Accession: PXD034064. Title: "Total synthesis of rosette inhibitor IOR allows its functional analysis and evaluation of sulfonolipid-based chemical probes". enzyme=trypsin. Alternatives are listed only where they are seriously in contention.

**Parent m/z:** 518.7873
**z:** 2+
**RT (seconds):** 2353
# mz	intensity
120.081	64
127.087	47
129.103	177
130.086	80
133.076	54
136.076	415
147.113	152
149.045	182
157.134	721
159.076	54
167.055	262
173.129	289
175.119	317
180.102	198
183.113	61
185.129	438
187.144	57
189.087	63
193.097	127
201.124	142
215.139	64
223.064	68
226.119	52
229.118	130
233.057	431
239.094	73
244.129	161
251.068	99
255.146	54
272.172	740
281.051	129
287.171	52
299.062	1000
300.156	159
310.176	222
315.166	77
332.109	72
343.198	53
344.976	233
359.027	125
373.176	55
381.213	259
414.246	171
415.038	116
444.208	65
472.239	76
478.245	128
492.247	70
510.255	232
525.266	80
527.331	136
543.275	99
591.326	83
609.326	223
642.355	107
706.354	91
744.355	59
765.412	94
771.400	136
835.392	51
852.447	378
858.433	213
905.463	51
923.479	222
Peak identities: 147.113: y1, 310.176: y2, 381.213: y3, 510.255: y4, 609.326: y5, 765.412: y7, 852.447: y8, 923.479: y9, 185.129: b2, 129.103: y1-H2O, 130.086: y1-NH3, 492.247: y4-H2O, 157.134: a2, 226.119: internal SGV-H2O, 244.129: internal SGV, 300.156: internal VEA, 315.166: internal ASGV, 343.198: internal SGVV, 136.076: imm Y
Best match: IASGVVEAYK - very high
PTMs: none | Theoretical neutral mass: 1035.5601 Da | Precursor error: -0.0 ppm | Intensity explained: 38% | Backbone bonds with an ion: 8 of 9 | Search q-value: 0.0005 | Source protein: Succinate--CoA ligase [ADP-forming] subunit beta (sucC, A0A918Q4J7) | Residues: 344-353 | Protein's organism: Echinicola pacifica | Observed mass: 1035.560 Da | Order taken from the database: G4-V5